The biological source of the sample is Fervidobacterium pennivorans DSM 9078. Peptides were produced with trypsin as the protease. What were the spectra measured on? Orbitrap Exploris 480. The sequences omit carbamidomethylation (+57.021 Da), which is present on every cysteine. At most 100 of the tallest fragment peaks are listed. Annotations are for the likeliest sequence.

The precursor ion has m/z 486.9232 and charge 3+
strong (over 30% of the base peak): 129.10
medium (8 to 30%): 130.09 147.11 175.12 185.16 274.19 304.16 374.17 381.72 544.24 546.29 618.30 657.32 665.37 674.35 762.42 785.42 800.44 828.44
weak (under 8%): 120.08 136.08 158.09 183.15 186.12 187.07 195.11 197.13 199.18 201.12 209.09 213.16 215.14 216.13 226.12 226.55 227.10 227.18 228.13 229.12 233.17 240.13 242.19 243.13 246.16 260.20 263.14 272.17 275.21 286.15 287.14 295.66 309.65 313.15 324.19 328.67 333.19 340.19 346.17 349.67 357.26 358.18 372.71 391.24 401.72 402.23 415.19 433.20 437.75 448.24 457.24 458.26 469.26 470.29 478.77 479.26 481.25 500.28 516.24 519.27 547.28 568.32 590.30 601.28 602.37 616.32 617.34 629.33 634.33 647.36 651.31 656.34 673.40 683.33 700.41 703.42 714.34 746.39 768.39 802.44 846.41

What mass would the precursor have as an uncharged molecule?
With 1.00728 as the proton mass, (m/z − 1.00728) × 3 = 1457.748 Da.

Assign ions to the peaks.
175.12 is y(1), 304.16 is y(2), 433.20 is y(3), 546.29 is y(4), 674.35 is y(5), 802.44 is y(6), 401.72 is y(6)++, 458.26 is y(7)++, 286.15 is b(2), 415.19 is b(3), 544.24 is b(4), 657.32 is b(5), 785.42 is b(6), 457.24 is b(7)++, 158.09 is y(1)-NH3, 656.34 is y(5)-H2O, 328.67 is y(5)-H2O++, 768.39 is b(6)-NH3, 448.24 is b(7)-H2O++, 516.24 is a(4), 629.33 is a(5), 481.25 is prec-NH3+++

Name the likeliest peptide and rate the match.
REEEIKQLEER (almost certain)